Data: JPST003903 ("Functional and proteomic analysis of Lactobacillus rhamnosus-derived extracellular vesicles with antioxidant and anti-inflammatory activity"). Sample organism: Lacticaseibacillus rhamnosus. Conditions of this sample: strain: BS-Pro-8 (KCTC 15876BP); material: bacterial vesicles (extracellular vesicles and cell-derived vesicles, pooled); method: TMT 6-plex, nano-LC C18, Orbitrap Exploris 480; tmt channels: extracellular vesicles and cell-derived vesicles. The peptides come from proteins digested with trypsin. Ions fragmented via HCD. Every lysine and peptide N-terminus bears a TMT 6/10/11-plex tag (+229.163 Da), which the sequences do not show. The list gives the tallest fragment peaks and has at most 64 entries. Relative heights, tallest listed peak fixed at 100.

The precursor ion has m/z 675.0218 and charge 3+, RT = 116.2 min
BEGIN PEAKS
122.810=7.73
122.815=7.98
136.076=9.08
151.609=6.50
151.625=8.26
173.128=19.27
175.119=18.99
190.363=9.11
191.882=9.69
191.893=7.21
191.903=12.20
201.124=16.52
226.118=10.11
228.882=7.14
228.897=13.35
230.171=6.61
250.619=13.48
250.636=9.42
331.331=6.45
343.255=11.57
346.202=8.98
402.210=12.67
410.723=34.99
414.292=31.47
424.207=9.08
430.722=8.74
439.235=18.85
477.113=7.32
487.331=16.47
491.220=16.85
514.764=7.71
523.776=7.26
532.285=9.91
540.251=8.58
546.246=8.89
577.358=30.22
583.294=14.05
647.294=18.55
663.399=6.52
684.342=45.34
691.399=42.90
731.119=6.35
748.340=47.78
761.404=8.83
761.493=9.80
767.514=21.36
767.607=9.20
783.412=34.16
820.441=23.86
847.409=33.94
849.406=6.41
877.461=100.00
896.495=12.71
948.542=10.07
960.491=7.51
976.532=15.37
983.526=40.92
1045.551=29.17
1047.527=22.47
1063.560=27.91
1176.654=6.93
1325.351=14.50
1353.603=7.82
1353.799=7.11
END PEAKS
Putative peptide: IAYNEGVSLVTTM(ox)SHR
Certainty: secure
Runners-up: none
Modified residues: oxidation on M13 | Elemental formula: C84[13C]4H144N23[15N]O28S | Precursor error: +1.4 ppm | Matched intensity: 65% | Bond coverage: 13 of 15 | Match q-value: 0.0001 | Observed mass: 2022.044 Da | Residues whose order the peaks leave open: M13-H15
Peak labels:
136.076,Y immonium
173.128,int(SL-CO)
175.119,y1
201.124,int(SL)
230.171,intact tag
343.255,b1
414.292,b2
424.207,y7²⁺
546.246,y4
577.358,b3
583.294,y5-CH4SO
647.294,y5
663.399,a4
684.342,y6-CH4SO
691.399,b4
748.340,y6
783.412,y7-CH4SO
820.441,b5
847.409,y7
877.461,b6
896.495,y8-CH4SO
948.542,a7
960.491,y8
976.532,b7
983.526,y9-CH4SO
1045.551,b8-H2O
1047.527,y9
1063.560,b8
1176.654,b9